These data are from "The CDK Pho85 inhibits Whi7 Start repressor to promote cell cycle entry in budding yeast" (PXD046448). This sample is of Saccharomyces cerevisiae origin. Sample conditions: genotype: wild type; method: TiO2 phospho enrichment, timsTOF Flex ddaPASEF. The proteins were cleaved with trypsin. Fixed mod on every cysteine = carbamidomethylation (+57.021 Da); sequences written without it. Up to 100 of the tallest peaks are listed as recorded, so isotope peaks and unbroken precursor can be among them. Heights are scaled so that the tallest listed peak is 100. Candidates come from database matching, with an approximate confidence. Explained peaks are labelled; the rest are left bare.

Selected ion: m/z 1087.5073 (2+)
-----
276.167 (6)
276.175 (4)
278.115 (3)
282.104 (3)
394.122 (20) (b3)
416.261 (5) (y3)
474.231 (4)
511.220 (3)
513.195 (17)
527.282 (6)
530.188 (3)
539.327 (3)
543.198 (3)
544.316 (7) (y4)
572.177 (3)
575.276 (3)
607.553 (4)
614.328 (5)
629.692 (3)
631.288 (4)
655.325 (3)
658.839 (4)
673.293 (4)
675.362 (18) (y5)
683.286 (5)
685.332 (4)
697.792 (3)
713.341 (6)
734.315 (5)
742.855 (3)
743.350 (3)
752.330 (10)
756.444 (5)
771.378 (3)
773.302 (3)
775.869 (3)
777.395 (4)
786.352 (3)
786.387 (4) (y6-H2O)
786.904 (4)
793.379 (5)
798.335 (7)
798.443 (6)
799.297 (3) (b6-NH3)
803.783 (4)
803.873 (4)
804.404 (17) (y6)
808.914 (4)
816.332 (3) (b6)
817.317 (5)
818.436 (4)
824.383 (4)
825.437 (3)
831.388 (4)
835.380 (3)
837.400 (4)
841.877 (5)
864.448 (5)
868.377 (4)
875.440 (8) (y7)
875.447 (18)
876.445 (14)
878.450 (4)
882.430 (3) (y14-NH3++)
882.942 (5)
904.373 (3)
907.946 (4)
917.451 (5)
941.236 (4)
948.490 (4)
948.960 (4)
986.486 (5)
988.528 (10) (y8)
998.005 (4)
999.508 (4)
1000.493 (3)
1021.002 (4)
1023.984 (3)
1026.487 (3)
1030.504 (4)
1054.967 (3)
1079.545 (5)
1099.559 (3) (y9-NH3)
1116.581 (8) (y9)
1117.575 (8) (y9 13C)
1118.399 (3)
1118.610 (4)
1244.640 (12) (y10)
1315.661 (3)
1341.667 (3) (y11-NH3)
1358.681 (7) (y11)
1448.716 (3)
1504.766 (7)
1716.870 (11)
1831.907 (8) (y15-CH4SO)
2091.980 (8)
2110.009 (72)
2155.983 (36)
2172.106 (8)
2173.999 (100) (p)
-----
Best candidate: DYDFKM[Oxidation]NQQLAEMQQIR [99%]
Modified residues: oxidation on M6 | Intensity explained: 34% | Bond coverage: 10 of 16 | From protein: General transcriptional corepressor TUP1 (TUP1, P16649) | Residues: 40-56 | Precursor neutral mass: 2173.000 Da